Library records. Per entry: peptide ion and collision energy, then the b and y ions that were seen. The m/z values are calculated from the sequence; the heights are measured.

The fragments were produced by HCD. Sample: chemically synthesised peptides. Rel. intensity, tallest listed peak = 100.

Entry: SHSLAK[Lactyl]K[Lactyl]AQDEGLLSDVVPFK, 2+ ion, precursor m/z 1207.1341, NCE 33
147.113 21.9 (y1)
225.098 44.6 (b2)
294.181 18.8 (y2)
312.130 26.0 (b3)
391.234 100.0 (y3)
425.214 10.3 (b4)
490.302 14.1 (y4)
496.251 19.9 (b5)
589.371 5.6 (y5)
696.367 22.9 (b6)
896.484 19.3 (b7)
967.521 13.0 (b8)
1095.579 6.1 (b9)
1203.662 4.1 (y11)
1517.785 4.6 (y14)

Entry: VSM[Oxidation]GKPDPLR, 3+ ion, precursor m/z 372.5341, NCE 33
175.119 23.2 (y1)
187.108 2.6 (b2)
193.132 1.1 (y3^2+)
288.203 2.2 (y2)
299.171 1.9 (y5^2+)
363.219 1.7 (y6^2+)
366.173 0.9 (b7^2+)
385.256 100.0 (y3)
391.730 1.1 (y7^2+)
465.247 1.0 (y8^2+)
500.283 2.8 (y4)
508.763 1.5 (y9^2+)
597.336 47.1 (y5)
725.430 2.5 (y6)
782.452 13.8 (y7)

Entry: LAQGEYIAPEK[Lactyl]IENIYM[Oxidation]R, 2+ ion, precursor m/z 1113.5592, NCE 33
175.119 57.2 (y1)
313.187 20.0 (b3)
370.208 15.2 (b4)
499.251 17.6 (b5)
662.314 37.4 (b6)
712.345 17.9 (y5)
841.387 26.6 (y6)
1380.683 100.0 (y10)
1451.720 43.3 (y11)

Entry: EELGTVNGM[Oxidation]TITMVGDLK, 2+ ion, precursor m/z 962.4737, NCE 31
147.113 31.2 (y1)
259.092 91.1 (b2)
260.197 70.6 (y2)
375.224 18.4 (y3)
432.245 100.0 (y4)
530.246 10.0 (b5)
531.314 52.1 (y5)
591.299 4.5 (y11^2+)
662.354 18.2 (y6)
748.378 4.0 (y14^2+)
763.402 35.4 (y7)
876.486 26.5 (y8)
947.414 6.6 (b9)
977.534 27.8 (y9)
1048.462 12.2 (b10)
1124.569 6.1 (y10)
1181.590 26.0 (y11)
1262.593 3.3 (b12)
1295.633 58.5 (y12)
1394.702 8.5 (y13)
1495.750 4.3 (y14)
1665.855 1.1 (y16)

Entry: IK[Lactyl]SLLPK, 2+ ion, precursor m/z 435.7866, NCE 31
147.113 49.4 (y1)
244.166 78.3 (y2)
257.665 1.2 (b4^2+)
314.207 28.5 (b2)
357.250 15.8 (y3)
362.734 0.4 (b6^2+)
379.245 17.0 (y6^2+)
401.239 15.9 (b3)
514.324 53.5 (b4)
557.366 70.6 (y5)
627.408 6.3 (b5)
724.460 0.3 (b6)
757.482 100.0 (y6)

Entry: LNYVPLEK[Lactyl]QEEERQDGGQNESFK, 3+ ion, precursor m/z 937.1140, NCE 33
147.113 4.2 (y1)
228.134 81.4 (b2)
294.181 5.1 (y2)
381.213 10.6 (y3)
391.198 54.4 (b3)
490.266 3.8 (b4)
510.256 3.2 (y4)
624.299 4.0 (y5)
697.818 2.1 (y12^2+)
752.357 0.6 (y6)
762.340 1.7 (y13^2+)
809.379 1.5 (y7)
826.861 2.2 (y14^2+)
866.400 14.6 (y8)
890.890 3.2 (y15^2+)
981.427 2.0 (y9)
990.948 9.4 (y16^2+)
1055.470 12.2 (y17^2+)
1109.486 1.7 (y10)
1112.012 6.6 (y18^2+)
1160.538 100.0 (y19^2+)
1210.072 7.8 (y20^2+)
1265.587 3.7 (y11)
1291.604 4.8 (y21^2+)
1348.625 1.5 (y22^2+)
1394.630 1.9 (y12)
1523.672 2.7 (y13)
1652.715 2.8 (y14)
1780.773 1.6 (y15)